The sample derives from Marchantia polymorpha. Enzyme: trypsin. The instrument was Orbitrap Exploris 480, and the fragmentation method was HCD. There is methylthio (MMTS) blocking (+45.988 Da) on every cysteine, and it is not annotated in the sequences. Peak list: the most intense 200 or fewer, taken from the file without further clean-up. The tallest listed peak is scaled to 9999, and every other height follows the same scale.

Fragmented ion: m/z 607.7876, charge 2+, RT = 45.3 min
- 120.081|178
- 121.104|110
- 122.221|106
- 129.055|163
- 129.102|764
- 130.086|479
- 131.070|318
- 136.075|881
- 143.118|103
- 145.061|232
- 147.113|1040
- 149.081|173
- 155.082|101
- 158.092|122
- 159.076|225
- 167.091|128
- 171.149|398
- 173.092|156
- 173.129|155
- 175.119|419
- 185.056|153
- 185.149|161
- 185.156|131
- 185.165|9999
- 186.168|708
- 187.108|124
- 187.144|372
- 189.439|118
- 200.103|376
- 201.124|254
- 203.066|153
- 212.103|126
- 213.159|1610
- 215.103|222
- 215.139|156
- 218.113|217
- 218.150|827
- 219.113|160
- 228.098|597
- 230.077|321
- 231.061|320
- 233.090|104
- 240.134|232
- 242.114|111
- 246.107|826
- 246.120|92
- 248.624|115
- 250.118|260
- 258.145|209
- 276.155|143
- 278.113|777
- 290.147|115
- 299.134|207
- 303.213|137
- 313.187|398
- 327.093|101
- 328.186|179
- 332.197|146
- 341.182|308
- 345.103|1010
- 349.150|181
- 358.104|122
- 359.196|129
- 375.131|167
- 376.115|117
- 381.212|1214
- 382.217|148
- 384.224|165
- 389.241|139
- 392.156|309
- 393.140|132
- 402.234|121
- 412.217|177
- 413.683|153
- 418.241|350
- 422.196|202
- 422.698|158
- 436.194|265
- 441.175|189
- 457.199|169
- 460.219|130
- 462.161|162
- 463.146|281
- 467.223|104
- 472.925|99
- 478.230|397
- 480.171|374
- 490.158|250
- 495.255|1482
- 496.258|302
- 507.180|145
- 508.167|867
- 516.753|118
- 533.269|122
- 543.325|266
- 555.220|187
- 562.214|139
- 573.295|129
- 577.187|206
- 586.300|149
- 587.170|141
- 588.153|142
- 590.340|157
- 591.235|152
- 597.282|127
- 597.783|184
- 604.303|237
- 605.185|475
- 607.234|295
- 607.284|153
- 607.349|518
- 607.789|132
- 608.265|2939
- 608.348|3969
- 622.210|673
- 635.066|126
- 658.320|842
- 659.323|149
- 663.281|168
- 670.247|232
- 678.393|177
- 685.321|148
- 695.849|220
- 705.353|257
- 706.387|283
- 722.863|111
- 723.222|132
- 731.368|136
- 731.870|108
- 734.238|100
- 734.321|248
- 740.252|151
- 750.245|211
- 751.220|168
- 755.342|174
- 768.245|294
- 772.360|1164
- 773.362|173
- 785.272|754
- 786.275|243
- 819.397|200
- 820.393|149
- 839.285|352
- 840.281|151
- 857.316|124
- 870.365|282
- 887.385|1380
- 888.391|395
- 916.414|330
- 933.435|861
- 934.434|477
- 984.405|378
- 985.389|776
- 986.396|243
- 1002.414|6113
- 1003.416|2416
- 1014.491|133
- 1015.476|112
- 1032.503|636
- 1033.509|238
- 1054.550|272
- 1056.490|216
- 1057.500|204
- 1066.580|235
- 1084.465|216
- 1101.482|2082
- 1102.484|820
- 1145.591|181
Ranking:
1. IVN[+0.9840]DNYNYAK	0.99
Modifications: deamidation on N3
Formula: C54H79N13O19
Monoisotopic mass: 1213.5615 Da
Precursor mass error: -0.7 ppm
Matched intensity: 56%
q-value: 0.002
Organism: Marchantia polymorpha
Ion assignments: 129.102 y1-H2O; 130.086 y1-NH3; 136.075 Imm-Y; 147.113 y1; 185.165 a2; 186.168 a2 13C; 187.108 internal VN[+0.9840]-CO; 201.124 y2-NH3; 203.066 internal N[+0.9840]D-CO; 213.159 b2; 215.103 internal VN[+0.9840]; 218.150 y2; 230.077 internal DN; 231.061 internal N[+0.9840]D; 250.118 internal NY-CO; 278.113 internal NY; 328.186 b3; 345.103 internal N[+0.9840]DN; 349.150 internal NYA; 381.212 y3; 382.217 y3 13C; 392.156 internal NYN; 393.140 internal DNY; 441.175 internal YNY; 478.230 y4-NH3; 495.255 y4; 496.258 y4 13C; 507.180 internal DNYN; 508.167 internal N[+0.9840]DNY; 555.220 internal NYNY; 607.789 parent++; 658.320 y5; 659.323 y5 13C; 772.360 y6; 773.362 y6 13C; 870.365 y7-NH3; 887.385 y7; 888.391 y7 13C; 984.405 y8-H2O; 985.389 y8-NH3; 986.396 y8-NH3 13C; 1002.414 y8; 1003.416 y8 13C; 1084.465 y9-NH3; 1101.482 y9; 1102.484 y9 13C